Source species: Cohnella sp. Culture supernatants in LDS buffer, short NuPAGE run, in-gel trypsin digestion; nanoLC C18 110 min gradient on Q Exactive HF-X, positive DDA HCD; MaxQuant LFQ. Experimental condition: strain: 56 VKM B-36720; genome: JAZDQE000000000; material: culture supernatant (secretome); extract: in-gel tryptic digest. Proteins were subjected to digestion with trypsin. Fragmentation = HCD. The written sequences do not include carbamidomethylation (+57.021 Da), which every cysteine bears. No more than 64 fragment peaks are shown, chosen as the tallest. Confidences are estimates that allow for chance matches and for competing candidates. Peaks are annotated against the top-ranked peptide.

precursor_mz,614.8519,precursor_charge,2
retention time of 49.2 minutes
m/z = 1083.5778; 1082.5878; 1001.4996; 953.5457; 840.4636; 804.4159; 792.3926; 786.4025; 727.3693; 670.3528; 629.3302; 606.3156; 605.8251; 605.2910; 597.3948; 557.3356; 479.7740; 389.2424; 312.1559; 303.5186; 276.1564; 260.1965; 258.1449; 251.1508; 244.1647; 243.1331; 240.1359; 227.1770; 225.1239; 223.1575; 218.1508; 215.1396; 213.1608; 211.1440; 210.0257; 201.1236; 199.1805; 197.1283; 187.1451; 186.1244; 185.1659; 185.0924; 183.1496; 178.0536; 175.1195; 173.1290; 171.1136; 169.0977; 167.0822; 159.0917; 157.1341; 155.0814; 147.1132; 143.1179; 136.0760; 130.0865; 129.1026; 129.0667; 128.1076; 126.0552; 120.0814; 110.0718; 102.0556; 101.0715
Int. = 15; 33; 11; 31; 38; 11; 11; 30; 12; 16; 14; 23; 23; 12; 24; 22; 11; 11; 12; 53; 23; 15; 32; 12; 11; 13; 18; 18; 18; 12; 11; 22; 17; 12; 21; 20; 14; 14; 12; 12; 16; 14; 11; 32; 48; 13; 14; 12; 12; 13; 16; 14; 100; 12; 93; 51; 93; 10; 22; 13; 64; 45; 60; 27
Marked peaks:
ion	m/z
y1	147.1132
y2	276.1564
y3	389.2424
y10 2+	557.3356
b6	670.3528
b7	727.3693
b8	840.4636
b9	953.5457
b10	1082.5878
y1-H2O	129.1026
y1-NH3	130.0865
y2-H2O	258.1449
imm. E	102.0556
Top candidate: DADRVIGLLEK
Estimated confidence: 99%
Alternative assignments: n/a
Modifications: none
Chemical formula: C53H93N15O18
Calculated mass: 1227.6823 Da
Precursor mass error: +5.6 ppm
Intensity explained: 34%
Bond coverage: 6 of 10
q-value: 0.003
Neutral mass: 1227.689 Da
Stretches of unproven order: A2-I6